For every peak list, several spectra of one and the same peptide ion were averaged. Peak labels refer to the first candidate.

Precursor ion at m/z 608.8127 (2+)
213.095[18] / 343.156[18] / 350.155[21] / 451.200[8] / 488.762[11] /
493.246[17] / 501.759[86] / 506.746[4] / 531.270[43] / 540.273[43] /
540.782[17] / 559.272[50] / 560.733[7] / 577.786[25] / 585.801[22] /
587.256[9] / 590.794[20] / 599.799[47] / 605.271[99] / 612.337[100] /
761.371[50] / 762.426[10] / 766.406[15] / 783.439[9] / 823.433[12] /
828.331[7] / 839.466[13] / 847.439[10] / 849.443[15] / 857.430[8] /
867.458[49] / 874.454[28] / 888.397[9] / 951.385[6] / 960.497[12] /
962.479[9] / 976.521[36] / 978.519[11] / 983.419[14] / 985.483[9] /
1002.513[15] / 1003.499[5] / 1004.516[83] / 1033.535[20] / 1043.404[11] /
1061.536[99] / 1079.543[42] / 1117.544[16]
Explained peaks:
m/z 213.095: y2
m/z 350.155: y3
m/z 451.200: y4
m/z 605.271: y6
m/z 761.371: y7
m/z 874.454: y8
m/z 1002.513: y9
m/z 501.759: y9++
m/z 1117.544: y10
m/z 559.272: y10++
m/z 343.156: b3
m/z 612.337: b5
m/z 766.406: b7
m/z 867.458: b8
m/z 1004.516: b9
m/z 1061.536: b10
m/z 531.270: b10++
m/z 587.256: y6-H2O
m/z 857.430: y8-NH3
m/z 985.483: y9-NH3
m/z 493.246: y9-NH3++
m/z 849.443: b8-H2O
m/z 839.466: a8
m/z 976.521: a9
m/z 1033.535: a10
m/z 599.799: p-H2O++
m/z 1003.499: y9 iso1
ID: VDQLRPGTHGH
Confidence: confident
Alternative assignments: none
Calculated monoisotopic mass: 1215.6109 Da
Matched intensity: 76%

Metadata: This one is from Zea mays. Peptide fragmentation: CID.